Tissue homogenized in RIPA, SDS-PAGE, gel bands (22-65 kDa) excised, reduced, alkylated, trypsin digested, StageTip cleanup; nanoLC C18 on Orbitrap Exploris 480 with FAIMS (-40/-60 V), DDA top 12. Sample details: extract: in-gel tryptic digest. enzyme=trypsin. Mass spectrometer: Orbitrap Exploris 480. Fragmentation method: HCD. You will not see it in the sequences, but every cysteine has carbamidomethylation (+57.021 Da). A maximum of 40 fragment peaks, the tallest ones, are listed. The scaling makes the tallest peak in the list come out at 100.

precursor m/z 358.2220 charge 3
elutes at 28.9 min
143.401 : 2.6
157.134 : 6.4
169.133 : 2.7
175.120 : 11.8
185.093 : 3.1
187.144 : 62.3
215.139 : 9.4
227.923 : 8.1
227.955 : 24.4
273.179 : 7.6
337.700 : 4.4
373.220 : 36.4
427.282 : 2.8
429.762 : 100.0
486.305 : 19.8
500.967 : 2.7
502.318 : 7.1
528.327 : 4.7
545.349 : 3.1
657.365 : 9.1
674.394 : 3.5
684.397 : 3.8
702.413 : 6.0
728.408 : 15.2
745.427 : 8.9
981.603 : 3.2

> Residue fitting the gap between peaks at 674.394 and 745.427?
A gap of 71.033 fits alanine (A), residue mass 71.037.

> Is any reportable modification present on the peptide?
No, none.

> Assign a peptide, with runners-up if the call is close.
- TLIAETIRR - 99%

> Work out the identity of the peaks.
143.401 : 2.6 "?"
157.134 : 6.4 "?"
169.133 : 2.7 "?"
175.120 : 11.8 "y_1"
185.093 : 3.1 "?"
187.144 : 62.3 "a_2"
215.139 : 9.4 "b_2"
227.923 : 8.1 "?"
227.955 : 24.4 "?"
273.179 : 7.6 "y_4^2+"
337.700 : 4.4 "y_5^2+"
373.220 : 36.4 "y_6^2+"
427.282 : 2.8 "y_3-NH3"
429.762 : 100.0 "y_7^2+"
486.305 : 19.8 "y_8^2+"
500.967 : 2.7 "?"
502.318 : 7.1 "?"
528.327 : 4.7 "y_4-NH3"
545.349 : 3.1 "y_4"
657.365 : 9.1 "y_5-NH3"
674.394 : 3.5 "y_5"
684.397 : 3.8 "?"
702.413 : 6.0 "?"
728.408 : 15.2 "y_6-NH3"
745.427 : 8.9 "y_6"
981.603 : 3.2 "?"

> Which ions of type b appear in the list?
b2.

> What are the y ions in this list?
y1, y4, y5, y6, y7 and y8.

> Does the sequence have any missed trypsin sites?
Missed sites: 1, after R8.